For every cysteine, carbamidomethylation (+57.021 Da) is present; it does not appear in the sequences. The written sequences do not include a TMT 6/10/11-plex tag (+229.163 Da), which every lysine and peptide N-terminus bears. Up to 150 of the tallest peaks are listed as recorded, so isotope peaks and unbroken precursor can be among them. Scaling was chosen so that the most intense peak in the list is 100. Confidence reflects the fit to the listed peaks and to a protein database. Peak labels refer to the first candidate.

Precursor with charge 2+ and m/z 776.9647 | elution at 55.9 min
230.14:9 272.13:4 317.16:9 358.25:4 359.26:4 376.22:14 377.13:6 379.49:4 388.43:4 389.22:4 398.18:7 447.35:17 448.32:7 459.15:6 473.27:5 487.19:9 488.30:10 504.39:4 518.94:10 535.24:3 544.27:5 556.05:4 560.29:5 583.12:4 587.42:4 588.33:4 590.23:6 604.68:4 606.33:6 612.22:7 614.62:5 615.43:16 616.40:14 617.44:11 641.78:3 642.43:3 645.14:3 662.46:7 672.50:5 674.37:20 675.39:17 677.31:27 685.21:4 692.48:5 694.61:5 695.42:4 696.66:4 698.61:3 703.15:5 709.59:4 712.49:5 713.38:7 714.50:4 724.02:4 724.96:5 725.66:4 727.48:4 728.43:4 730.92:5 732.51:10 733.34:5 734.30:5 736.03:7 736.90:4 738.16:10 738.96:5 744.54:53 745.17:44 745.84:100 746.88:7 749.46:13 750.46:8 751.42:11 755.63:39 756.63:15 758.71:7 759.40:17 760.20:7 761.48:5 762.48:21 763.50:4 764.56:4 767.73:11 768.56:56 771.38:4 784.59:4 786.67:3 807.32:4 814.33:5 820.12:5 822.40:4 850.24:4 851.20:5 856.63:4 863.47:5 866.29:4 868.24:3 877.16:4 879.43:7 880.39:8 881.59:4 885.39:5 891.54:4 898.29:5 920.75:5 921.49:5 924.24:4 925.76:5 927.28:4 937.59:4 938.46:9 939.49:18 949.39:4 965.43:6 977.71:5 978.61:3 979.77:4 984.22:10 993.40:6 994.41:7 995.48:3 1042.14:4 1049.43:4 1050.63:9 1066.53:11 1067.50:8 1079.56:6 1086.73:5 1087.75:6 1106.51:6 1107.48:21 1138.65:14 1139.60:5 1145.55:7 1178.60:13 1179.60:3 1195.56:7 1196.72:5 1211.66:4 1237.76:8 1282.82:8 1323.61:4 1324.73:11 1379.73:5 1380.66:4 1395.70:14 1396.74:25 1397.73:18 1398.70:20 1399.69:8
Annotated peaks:
674.37: y5
447.35: y2
615.43: b4
376.22: y1
1066.53: y8
767.73: precursor-H2O++
487.19: b3
938.46: y7
317.16: b1
1067.50: y8 isotope
879.43: b6
398.18: b2-H2O
448.32: y2 isotope
1106.51: b9
993.40: b8
921.49: y7-NH3
587.42: a4
358.25: y1-H2O
What it could be:
1. SVAQYTGGIAK: 0.99
Mods: only the fixed ones
Formula: C64[13C]8H119N15[15N]2O20
Calculated mass: 1551.9026 Da
Matched intensity: 13%
Cleavages seen: 7 of 10
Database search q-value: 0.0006
Source protein: Mitochondrial-processing peptidase subunit alpha (PMPCA, Q10713)
Position in protein: 289-299
Protein's organism: Homo sapiens
Measured neutral mass: 1551.915 Da
Stretches of unproven order: V2-A3, Y5-T6

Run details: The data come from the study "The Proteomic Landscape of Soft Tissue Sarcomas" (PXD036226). The sample is from Homo sapiens. Protease: trypsin. Data were collected with CID fragmentation on Orbitrap Fusion Lumos. Fragments were measured at unit resolution, so match them within 0.5 m/z.